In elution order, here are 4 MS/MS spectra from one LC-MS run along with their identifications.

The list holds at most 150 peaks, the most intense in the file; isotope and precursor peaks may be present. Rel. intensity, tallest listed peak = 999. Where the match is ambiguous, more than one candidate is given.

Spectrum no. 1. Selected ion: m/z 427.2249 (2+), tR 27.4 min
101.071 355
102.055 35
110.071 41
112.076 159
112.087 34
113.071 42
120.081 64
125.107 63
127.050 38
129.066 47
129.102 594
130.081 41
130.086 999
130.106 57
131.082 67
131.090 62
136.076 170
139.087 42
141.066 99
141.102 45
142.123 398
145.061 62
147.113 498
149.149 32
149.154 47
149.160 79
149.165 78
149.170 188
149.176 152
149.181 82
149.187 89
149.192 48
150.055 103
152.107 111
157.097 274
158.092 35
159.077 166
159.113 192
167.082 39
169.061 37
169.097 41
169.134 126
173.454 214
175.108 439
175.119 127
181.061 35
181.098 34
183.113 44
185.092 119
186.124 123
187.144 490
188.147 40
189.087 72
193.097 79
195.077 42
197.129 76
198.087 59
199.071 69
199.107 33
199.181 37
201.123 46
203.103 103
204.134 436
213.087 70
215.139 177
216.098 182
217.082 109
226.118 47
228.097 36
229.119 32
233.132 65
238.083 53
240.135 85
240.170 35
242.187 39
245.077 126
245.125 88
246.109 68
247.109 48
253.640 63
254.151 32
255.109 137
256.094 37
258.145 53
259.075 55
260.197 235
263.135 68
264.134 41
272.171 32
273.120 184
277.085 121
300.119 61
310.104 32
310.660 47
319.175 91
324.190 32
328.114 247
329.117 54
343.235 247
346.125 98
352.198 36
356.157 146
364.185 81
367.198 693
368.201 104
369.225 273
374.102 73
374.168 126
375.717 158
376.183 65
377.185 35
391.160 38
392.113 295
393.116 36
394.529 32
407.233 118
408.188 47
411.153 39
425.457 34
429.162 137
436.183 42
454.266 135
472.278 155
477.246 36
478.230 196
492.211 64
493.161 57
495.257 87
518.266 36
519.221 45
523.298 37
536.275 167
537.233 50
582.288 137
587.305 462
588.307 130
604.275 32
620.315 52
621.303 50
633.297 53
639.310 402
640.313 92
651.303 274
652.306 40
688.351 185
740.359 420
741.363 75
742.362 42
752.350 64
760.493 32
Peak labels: 147.113 = y1, 204.134 = y2, 367.198 = y3, 495.257 = y4, 582.288 = y5, 639.310 = y6, 740.359 = y7, 215.139 = b2, 129.102 = y1-H2O, 130.086 = y1-NH3, 186.124 = y2-H2O, 477.246 = y4-H2O, 478.230 = y4-NH3, 621.303 = y6-H2O, 197.129 = b2-H2O, 254.151 = b3-H2O, 187.144 = a2, 228.097 = int TGS-H2O, 246.109 = int TGS, 255.109 = int GSQ-H2O, 273.120 = int GSQ, 374.168 = int TGSQ, 436.183 = int GSQY, 101.071 = imm. Q, 136.076 = imm. Y, 130.106 = y1-H2O 13C, 131.090 = y1-NH3 13C, 188.147 = a2 13C, 368.201 = y3 13C, 640.313 = y6 13C, 741.363 = y7 13C, 742.362 = y7 13C2
Candidate peptides: {"ITGSQYGK": "99%"}
PTMs: none | Formula: C37H60N10O13 | Mass error: +1.3 ppm | Matched intensity: 39%

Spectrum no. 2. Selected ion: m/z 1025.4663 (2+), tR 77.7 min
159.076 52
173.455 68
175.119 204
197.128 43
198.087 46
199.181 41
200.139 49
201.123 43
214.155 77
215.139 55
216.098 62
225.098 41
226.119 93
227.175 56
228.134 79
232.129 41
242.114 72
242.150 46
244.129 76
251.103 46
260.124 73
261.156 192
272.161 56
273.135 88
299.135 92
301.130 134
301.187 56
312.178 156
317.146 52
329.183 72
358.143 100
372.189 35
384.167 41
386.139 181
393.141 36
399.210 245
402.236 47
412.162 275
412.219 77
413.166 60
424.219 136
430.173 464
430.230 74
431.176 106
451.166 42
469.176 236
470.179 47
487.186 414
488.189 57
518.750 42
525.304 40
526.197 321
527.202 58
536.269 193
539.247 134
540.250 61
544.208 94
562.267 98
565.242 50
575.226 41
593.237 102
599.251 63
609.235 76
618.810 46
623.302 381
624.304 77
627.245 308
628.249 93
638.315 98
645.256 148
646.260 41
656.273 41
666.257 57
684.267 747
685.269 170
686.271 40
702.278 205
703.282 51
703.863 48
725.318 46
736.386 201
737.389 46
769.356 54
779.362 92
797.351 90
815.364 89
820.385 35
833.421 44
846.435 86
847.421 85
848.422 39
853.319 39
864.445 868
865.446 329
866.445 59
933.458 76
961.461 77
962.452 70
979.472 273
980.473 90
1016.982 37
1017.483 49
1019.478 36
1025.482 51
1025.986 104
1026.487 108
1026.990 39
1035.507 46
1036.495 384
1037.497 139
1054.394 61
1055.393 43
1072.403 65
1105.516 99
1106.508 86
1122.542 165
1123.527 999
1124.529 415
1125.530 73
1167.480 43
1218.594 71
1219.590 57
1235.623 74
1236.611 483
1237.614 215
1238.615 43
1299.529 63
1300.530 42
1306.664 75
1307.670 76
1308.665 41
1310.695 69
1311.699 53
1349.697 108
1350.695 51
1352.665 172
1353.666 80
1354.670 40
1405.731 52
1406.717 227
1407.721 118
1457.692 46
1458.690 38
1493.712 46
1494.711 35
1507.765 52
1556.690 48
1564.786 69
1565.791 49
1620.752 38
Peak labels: 261.156 = y2, 424.219 = y3, 539.247 = y4, 638.315 = y5, 1457.692 = y12, 1620.752 = y13, 430.173 = b3, 593.237 = b4, 1072.403 = b8, 1299.529 = b10, 244.129 = y2-NH3, 412.162 = b3-H2O, 575.226 = b4-H2O, 853.319 = b6-H2O, 1054.394 = b8-H2O, 1167.480 = b9-H2O, 565.242 = a4, 413.166 = b3-H2O 13C, 431.176 = b3 13C, 540.250 = y4 13C, 1055.393 = b8-H2O 13C, 1300.530 = b10 13C, 1458.690 = y12 13C
Candidate peptides: {"EYHYYDNSINIVDYNK": "90%"}
PTMs: none | Formula: C93H128N22O31 | Mass error: +3.2 ppm | Matched intensity: 13%

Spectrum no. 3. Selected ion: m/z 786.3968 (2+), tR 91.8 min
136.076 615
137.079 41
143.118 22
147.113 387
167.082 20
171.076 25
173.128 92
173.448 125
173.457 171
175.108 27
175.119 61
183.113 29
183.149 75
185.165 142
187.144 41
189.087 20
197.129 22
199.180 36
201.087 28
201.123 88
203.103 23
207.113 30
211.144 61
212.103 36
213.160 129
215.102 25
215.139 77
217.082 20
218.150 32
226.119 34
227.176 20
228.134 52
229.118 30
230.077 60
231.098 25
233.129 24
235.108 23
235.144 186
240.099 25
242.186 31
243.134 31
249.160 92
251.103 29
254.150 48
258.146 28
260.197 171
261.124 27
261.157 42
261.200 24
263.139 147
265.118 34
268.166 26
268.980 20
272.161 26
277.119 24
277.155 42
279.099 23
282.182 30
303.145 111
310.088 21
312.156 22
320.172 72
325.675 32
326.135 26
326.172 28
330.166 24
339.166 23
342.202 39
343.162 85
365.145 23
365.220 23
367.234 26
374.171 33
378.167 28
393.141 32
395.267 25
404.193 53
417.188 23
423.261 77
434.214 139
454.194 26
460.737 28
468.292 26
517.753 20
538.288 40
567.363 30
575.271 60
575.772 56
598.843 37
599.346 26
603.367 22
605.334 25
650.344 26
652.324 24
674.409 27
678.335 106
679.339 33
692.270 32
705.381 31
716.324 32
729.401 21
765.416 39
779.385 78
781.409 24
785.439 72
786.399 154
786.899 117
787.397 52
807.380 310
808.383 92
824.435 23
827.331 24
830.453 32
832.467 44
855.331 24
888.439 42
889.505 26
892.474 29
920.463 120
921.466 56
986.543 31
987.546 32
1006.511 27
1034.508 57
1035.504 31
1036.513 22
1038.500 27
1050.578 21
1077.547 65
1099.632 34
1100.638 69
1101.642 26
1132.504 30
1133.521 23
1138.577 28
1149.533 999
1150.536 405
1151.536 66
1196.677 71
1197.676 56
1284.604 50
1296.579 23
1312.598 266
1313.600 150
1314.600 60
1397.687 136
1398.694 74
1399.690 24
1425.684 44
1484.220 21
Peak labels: 147.113 = y1, 260.197 = y2, 423.261 = y3, 538.288 = y4, 765.416 = y6, 1138.577 = y9, 320.172 = b2, 434.214 = b3, 678.335 = b5, 807.380 = b6, 404.193 = b6²⁺, 920.463 = b7, 460.737 = b7²⁺, 1034.508 = b8, 517.753 = b8²⁺, 1149.533 = b9, 575.271 = b9²⁺, 1312.598 = b10, 1425.684 = b11, 242.186 = y2-H2O, 303.145 = b2-NH3, 417.188 = b3-NH3, 1132.504 = b9-NH3, 650.344 = a5, 779.385 = a6, 892.474 = a7, 1006.511 = a8, 1284.604 = a10, 1397.687 = a11, 786.399 = precursor²⁺, 212.103 = int NP, 215.139 = int EL-CO, 228.134 = int LN, 230.077 = int ND, 243.134 = int EL, 249.160 = int YI-CO, 251.103 = int DY-CO, 277.119 = int FE, 277.155 = int YI, 279.099 = int DY, 343.162 = int LND, 374.171 = int PFE, 393.141 = int NDY, 716.324 = int PFELND, 136.076 = imm. Y, 137.079 = imm. Y 13C, 261.200 = y2 13C, 575.772 = b9²⁺ 13C, 679.339 = b5 13C, 786.899 = precursor²⁺ 13C, 787.397 = precursor²⁺ 13C2, 808.383 = b6 13C, 921.466 = b7 13C, 1035.504 = b8 13C, 1036.513 = b8 13C2, 1150.536 = b9 13C, 1151.536 = b9 13C2, 1313.600 = b10 13C, 1314.600 = b10 13C2, 1398.694 = a11 13C, 1399.690 = a11 13C2
Candidate peptides: {"YRNPFELNDYIK": "99%"}
PTMs: none | Formula: C73H106N18O21 | Mass error: +0.7 ppm | Matched intensity: 63%
Probably co-isolated: YVLPLGVTHQVFAK [z=2] - 218.150 = y2, 263.139 = b2, 365.220 = y3, 729.401 = y6, 830.453 = y7, 986.543 = y9, 1099.632 = y10, 1196.677 = y11

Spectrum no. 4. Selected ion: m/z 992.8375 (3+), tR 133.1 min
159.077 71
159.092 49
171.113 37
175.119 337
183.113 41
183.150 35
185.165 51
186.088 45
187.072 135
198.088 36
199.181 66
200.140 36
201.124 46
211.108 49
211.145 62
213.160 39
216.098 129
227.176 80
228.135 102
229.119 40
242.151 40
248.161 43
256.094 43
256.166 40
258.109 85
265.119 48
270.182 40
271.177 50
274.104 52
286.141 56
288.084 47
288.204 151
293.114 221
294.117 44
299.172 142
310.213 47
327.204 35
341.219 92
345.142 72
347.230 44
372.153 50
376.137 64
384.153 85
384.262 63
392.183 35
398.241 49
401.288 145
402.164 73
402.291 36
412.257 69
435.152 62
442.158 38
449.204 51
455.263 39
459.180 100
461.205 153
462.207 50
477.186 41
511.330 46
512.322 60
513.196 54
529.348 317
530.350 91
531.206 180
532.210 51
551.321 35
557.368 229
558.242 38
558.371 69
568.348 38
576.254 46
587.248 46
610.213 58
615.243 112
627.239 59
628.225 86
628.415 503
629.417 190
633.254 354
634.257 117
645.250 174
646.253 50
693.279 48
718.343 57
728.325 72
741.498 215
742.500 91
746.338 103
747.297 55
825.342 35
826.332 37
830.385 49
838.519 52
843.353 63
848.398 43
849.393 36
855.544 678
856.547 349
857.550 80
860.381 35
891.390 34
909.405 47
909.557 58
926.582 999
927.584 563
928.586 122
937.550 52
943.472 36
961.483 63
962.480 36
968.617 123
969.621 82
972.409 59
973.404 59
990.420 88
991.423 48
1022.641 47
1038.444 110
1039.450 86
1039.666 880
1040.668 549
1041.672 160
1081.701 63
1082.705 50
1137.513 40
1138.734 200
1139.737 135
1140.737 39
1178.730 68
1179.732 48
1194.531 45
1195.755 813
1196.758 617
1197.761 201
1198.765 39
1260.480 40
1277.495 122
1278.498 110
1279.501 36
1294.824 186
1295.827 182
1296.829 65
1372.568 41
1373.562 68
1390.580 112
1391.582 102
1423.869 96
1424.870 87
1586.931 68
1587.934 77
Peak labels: 175.119 = y1, 288.204 = y2, 401.288 = y3, 529.348 = y4, 628.415 = y5, 741.498 = y6, 855.544 = y7, 926.582 = y8, 1039.666 = y9, 1138.734 = y10, 1195.755 = y11, 1294.824 = y12, 1423.869 = y13, 1586.931 = y14, 187.072 = b2, 274.104 = b3, 402.164 = b4, 531.206 = b5, 645.250 = b6, 843.353 = b8, 990.420 = b9, 1277.495 = b12, 1390.580 = b13, 271.177 = y2-NH3, 384.262 = y3-NH3, 512.322 = y4-NH3, 838.519 = y7-NH3, 909.557 = y8-NH3, 1022.641 = y9-NH3, 1178.730 = y11-NH3, 256.094 = b3-H2O, 384.153 = b4-H2O, 513.196 = b5-H2O, 627.239 = b6-H2O, 628.225 = b6-NH3, 825.342 = b8-H2O, 826.332 = b8-NH3, 972.409 = b9-H2O, 1260.480 = b12-NH3, 1372.568 = b13-H2O, 1373.562 = b13-NH3, 159.077 = a2, 185.165 = int VI-CO, 186.088 = int AN, 198.088 = int SQ-H2O, 199.181 = int II-CO, 200.140 = int NI-CO, 201.124 = int DI-CO, 213.160 = int VI, 216.098 = int SQ, 227.176 = int II, 228.135 = int NI, 229.119 = int DI, 242.151 = int QI, 256.166 = int VGV, 258.109 = int QE, 265.119 = int YE-CO, 270.182 = int GVI, 286.141 = int GDI, 288.084 = int DGD, 293.114 = int YE, 299.172 = int IAN, 327.204 = int NIV, 341.219 = int IVQ, 345.142 = int SQE, 372.153 = int QEN, 392.183 = int DIY, 398.241 = int VIAN, 412.257 = int IANI, 435.152 = int FDGD, 449.204 = int GDIY, 455.263 = int NIVQ, 461.205 = int PTFD, 633.254 = int PTFDGD, 294.117 = int YE 13C, 402.291 = y3 13C, 462.207 = int PTFD 13C, 530.350 = y4 13C, 532.210 = b5 13C, 629.417 = y5 13C, 634.257 = int PTFDGD 13C, 646.253 = b6 13C, 742.500 = y6 13C, 856.547 = y7 13C, 857.550 = y7 13C2, 927.584 = y8 13C, 928.586 = y8 13C2, 973.404 = b9-H2O 13C, 991.423 = b9 13C, 1040.668 = y9 13C, 1041.672 = y9 13C2, 1139.737 = y10 13C, 1140.737 = y10 13C2, 1179.732 = y11-NH3 13C, 1196.758 = y11 13C, 1197.761 = y11 13C2, 1198.765 = y11 13C3, 1278.498 = b12 13C, 1279.501 = b12 13C2, 1295.827 = y12 13C, 1296.829 = y12 13C2, 1391.582 = b13 13C, 1424.870 = y13 13C, 1587.934 = y14 13C
Candidate peptides: {"DASQENPTFDGDIYEVGVIANIVQIIR": "99%"}
PTMs: none | Formula: C131H206N34O45 | Mass error: +1.0 ppm | Matched intensity: 84%

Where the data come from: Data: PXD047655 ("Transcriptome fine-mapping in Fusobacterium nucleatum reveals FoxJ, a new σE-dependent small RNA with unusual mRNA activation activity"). Organism(s): Fusobacterium nucleatum subsp. nucleatum ATCC 23726. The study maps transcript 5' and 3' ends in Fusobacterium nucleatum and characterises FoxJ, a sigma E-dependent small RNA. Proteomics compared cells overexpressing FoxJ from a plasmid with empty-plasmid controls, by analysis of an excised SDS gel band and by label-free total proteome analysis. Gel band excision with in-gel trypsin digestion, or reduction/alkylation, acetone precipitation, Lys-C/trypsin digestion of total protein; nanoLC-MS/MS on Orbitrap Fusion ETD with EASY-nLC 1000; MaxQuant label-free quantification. The peptides come from proteins digested with trypsin. Spectra were acquired by HCD fragmentation; the instrument was Orbitrap Fusion.